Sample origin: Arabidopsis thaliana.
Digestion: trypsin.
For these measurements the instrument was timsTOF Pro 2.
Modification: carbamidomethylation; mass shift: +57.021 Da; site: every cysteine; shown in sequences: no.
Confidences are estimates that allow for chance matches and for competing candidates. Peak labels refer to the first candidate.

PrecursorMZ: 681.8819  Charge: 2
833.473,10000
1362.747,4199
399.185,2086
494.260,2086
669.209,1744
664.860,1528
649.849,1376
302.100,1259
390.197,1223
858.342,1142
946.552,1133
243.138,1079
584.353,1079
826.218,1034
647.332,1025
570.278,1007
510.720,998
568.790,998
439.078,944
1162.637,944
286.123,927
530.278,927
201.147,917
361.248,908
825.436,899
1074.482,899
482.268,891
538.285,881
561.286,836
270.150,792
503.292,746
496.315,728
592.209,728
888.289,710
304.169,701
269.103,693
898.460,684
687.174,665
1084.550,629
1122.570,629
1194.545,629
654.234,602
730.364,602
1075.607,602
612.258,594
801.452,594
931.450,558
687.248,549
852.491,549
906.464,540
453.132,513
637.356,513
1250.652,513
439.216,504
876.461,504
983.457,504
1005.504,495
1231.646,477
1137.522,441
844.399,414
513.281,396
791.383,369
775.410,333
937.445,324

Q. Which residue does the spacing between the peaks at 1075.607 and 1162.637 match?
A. Gap: 87.030 | Match: serine (S) | Residue mass: 87.032

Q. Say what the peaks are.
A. y3 +EYK = 439.216 | y4 +V = 538.285 | y5 +V = 637.356 | y7 +PV = 833.473 | y8 +L = 946.552 | y9 +E = 1075.607 | y10 +S = 1162.637 | b5 = 530.278 | y11-H2O = 1231.646 | b3-H2O = 270.150 | b4-H2O = 399.185 | precursor = 1362.747

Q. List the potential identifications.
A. LSSELPVVVEYK
Match confidence: 0.99
Next best: none

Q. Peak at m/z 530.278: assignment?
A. The signal at m/z 530.278 corresponds to b5, namely the first 5 residues (LSSEL), charge 1+.

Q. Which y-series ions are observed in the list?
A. y3, y4, y5, y7, y8, y9 and y10.

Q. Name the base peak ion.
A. m/z 833.473 is labelled y7, which refers to the last 7 residues (PVVVEYK), charge 1+.

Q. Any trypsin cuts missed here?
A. The peptide contains none.